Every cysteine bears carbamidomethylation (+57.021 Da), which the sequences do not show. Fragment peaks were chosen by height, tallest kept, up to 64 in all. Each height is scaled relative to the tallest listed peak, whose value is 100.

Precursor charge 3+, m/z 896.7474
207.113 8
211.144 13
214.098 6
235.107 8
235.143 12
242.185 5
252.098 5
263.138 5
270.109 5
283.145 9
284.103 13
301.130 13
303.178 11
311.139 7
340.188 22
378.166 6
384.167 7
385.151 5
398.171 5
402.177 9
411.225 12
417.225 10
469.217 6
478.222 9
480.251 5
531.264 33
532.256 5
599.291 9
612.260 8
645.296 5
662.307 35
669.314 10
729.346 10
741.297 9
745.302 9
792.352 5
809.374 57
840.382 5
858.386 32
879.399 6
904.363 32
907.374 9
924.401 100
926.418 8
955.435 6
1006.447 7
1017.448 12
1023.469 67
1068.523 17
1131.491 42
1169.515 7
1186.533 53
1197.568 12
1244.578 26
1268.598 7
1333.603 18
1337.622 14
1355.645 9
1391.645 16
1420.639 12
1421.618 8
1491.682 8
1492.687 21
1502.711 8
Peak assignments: 303.178 = y2 +QR | 417.225 = y3 +N | 531.264 = y4 +N | 662.307 = y5 +M | 809.374 = y6 +F | 924.401 = y7 +D | 1023.469 = y8 +V | 1186.533 = y9 +Y | 1333.603 = y10 +F | 1420.639 = y11 +S | 1491.682 = y12 +A | 242.185 = b2 +IK | 729.346 = b6 | 858.386 = b7 +E | 955.435 = b8 +P | 478.222 = b8++ | 1068.523 = b9 +L | 1197.568 = b10 +E | 599.291 = b10++ | 1268.598 = b11 +A | 1355.645 = b12 +S | 1502.711 = b13 +F | 792.352 = y6-NH3 | 907.374 = y7-NH3 | 1006.447 = y8-NH3 | 1169.515 = y9-NH3 | 840.382 = b7-H2O | 469.217 = b8-H2O++ | 1337.622 = b12-H2O | 669.314 = b12-H2O++ | 207.113 = int(SF-CO) | 211.144 = int(PL) | 235.107 = int(SF) | 235.143 = int(YV-CO) | 263.138 = int(YV) | 283.145 = int(FY-CO) | 311.139 = int(FY) | 340.188 = int(EPL) | 378.166 = int(YVD) | 398.171 = int(SFY) | 411.225 = int(PLEA)
Interpretation: IKNDEEEPLEASFYVDFMNNQR
Match confidence: secure
Monoisotopic mass: 2687.2173 Da
Error: +1.1 ppm
Bond coverage: 16 of 21
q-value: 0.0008
Observed mass: 2687.220 Da
Stretches of unproven order: I1-K2, N3-E6, Q21-R22

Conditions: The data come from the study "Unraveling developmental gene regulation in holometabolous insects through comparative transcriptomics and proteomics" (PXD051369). Biological source: Bombyx mori. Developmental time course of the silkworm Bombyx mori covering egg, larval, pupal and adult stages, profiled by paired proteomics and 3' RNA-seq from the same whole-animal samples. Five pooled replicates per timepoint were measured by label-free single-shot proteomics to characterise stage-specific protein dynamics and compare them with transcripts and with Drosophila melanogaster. Recorded for this sample: material: whole animal; time: egg, freshly laid (white); stage: egg. The sample was digested using trypsin. Spectra were acquired by HCD fragmentation; the instrument was Orbitrap Exploris 480.